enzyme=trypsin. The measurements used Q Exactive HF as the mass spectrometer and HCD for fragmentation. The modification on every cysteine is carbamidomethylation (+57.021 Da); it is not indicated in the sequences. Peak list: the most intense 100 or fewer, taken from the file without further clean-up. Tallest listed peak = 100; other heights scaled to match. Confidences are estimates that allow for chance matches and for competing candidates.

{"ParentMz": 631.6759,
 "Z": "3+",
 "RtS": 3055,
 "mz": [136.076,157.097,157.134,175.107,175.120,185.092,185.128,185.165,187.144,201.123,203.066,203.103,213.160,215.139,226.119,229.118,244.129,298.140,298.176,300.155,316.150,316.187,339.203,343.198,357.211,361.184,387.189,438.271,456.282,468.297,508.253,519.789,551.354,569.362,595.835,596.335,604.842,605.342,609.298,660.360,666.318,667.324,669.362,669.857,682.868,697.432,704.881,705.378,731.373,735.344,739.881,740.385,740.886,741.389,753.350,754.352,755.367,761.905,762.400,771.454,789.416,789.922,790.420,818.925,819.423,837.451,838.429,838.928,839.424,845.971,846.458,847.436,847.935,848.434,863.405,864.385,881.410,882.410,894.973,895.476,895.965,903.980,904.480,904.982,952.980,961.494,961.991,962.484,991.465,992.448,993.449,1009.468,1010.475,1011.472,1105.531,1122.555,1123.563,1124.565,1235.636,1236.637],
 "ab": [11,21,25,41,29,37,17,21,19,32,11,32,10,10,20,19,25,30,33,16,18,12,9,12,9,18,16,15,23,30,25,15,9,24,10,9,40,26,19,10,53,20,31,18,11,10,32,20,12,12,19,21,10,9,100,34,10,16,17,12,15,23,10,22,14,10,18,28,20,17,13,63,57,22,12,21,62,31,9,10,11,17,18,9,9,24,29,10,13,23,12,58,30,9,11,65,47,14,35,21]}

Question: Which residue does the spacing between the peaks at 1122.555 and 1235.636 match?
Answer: A difference of 113.081 is observed; it matches leucine or isoleucine (L/I), residue mass 113.084.

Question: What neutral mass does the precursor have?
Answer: By the relation M = (m/z − 1.00728) × 3, M is 1892.006 Da.

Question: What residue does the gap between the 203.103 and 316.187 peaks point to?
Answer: The gap comes to 113.084. The residue that fits is leucine or isoleucine (L/I), residue mass 113.084.

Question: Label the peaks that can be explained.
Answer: 175.120 -> y1 +R, 361.184 -> y3 +GE, 508.253 -> y4 +F, 609.298 -> y5 +T, 666.318 -> y6 +G, 753.350 -> y7 +S, 881.410 -> y8 +Q, 1009.468 -> y9 +Q, 1122.555 -> y10 +L, 1235.636 -> y11 +L, 739.881 -> y13²⁺ +DK, 789.416 -> y14²⁺ +V, 845.971 -> y15²⁺ +L, 203.103 -> b2 +TT, 316.187 -> b3 +L, 771.454 -> b7, 735.344 -> y7-H2O, 863.405 -> y8-H2O, 864.385 -> y8-NH3, 991.465 -> y9-H2O, 992.448 -> y9-NH3, 1105.531 -> y10-NH3, 731.373 -> y13-NH3²⁺, 837.451 -> y15-NH3²⁺, 185.092 -> b2-H2O, 298.176 -> b3-H2O, 175.107 -> a2, 185.165 -> int. LV-CO, 187.144 -> int. TL-CO, 213.160 -> int. LV, 215.139 -> int. TL, 244.129 -> int. DK, 343.198 -> int. VDK, 357.211 -> int. DKL, 456.282 -> int. LVDK, 667.324 -> y6 13C, 740.385 -> y13²⁺ 13C, 740.886 -> y13²⁺ 13C2, 741.389 -> y13²⁺ 13C3, 754.352 -> y7 13C, 789.922 -> y14²⁺ 13C, 790.420 -> y14²⁺ 13C2, 882.410 -> y8 13C, 993.449 -> y9-NH3 13C, 1010.475 -> y9 13C, 1011.472 -> y9 13C2, 1123.563 -> y10 13C, 1124.565 -> y10 13C2, 1236.637 -> y11 13C

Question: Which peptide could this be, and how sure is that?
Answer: TTLVDKLLQQSGTFGER [0.99]

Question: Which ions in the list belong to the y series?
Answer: y1, y3, y4, y5, y6, y7, y8, y9, y10, y11, y13, y14 and y15.

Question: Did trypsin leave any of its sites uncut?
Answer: n = 1; after K6.

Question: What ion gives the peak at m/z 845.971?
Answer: It is y15²⁺ at m/z 845.971: the last 15 residues (LVDKLLQQSGTFGER), charge 2+.

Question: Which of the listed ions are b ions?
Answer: b2, b3 and b7.